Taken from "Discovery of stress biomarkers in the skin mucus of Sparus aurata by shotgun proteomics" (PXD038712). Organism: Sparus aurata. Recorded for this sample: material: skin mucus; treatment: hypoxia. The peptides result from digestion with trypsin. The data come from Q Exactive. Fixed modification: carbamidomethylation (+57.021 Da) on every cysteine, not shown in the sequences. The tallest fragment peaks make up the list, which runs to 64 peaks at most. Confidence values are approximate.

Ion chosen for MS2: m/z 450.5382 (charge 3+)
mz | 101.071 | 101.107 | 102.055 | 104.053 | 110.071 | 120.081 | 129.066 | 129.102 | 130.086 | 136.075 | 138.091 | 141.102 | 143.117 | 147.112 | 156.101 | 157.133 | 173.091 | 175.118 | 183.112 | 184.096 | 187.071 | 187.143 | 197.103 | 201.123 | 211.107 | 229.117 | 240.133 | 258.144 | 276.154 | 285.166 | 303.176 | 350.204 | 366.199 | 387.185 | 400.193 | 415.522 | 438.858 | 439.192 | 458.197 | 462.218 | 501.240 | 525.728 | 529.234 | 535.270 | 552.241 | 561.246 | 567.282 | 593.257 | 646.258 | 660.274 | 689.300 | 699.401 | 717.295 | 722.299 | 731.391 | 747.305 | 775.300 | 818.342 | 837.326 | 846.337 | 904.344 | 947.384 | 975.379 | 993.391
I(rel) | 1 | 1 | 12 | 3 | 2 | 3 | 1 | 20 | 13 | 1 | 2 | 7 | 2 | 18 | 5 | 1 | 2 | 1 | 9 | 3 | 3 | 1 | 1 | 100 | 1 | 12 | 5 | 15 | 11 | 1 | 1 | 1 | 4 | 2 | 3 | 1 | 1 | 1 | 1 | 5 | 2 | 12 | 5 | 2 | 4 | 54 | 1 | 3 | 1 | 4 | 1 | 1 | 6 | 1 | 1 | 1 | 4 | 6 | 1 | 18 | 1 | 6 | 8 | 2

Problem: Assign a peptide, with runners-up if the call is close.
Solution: {"DLAGRDEMGEEK": "99%"}

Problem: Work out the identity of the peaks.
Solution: y1 +K at 147.112; y2 +E at 276.154; y4 +GE at 462.218; y5 +M at 593.257; y6 +E at 722.299; y7 +D at 837.326; y9^2 +GR at 525.728; y10^2 +A at 561.246; b2 +DL at 229.117; y1-H2O at 129.102; y1-NH3 at 130.086; y2-H2O at 258.144; y3-H2O at 387.185; y10-H2O^2 at 552.241; b2-H2O at 211.107; a2 at 201.123; int(AG-CO) at 101.071; int(AG) at 129.066; int(GE) at 187.071; int(AGR) at 285.166; int(AGRD) at 400.193; int(GRDE) at 458.197; immonium K at 101.107; immonium E at 102.055; immonium M at 104.053

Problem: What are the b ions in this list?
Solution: b2.

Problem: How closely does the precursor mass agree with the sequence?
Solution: m/z calculated: 450.5382. Resulting error: -0.1 ppm.